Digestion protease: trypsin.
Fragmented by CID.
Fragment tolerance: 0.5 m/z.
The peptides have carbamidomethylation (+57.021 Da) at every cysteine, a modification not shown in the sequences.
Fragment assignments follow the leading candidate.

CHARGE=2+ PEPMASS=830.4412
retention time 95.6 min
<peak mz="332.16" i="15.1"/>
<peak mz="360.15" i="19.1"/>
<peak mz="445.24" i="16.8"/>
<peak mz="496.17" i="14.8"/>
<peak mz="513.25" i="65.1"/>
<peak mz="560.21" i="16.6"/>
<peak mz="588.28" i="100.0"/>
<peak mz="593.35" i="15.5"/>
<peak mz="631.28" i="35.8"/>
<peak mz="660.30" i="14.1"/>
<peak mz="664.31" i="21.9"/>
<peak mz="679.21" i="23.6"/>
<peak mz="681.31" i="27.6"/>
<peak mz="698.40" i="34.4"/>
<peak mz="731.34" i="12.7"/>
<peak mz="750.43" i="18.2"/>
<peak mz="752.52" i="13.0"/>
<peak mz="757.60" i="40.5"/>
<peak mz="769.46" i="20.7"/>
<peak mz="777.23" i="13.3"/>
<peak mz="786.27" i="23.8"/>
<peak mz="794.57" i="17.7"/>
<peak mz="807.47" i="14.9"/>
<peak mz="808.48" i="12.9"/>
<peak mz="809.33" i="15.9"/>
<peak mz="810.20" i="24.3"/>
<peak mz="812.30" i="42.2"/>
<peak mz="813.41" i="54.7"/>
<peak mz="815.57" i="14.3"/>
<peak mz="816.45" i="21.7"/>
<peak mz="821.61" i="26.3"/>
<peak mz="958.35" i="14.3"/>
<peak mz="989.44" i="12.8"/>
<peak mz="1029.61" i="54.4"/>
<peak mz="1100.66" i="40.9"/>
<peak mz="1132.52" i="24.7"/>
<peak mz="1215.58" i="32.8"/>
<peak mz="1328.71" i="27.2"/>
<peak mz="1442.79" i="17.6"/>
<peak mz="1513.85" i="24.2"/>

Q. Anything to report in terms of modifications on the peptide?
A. Yes, record oxidation on M5.

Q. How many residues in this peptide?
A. 15 residues in total.

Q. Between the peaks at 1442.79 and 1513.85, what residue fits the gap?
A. The distance between the peaks is 71.06, which fits the residue mass of alanine (A), 71.04.

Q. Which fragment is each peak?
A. 332.16 y3 or b3; 445.24 y4 or b4; 560.21 y5; 631.28 y6; 816.45 b7-NH3; 821.61 p-H2O^2; 1029.61 b9; 1100.66 b10; 1215.58 y11; 1328.71 y12 or b12; 1442.79 b13; 1513.85 b14

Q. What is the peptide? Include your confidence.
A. {"LFAIM[Oxidation]QLPVADINAQ": "99%"}

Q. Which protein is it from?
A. Glycine betaine/proline betaine-binding periplasmic protein (proX, P0AFM3), residues 275 to 289.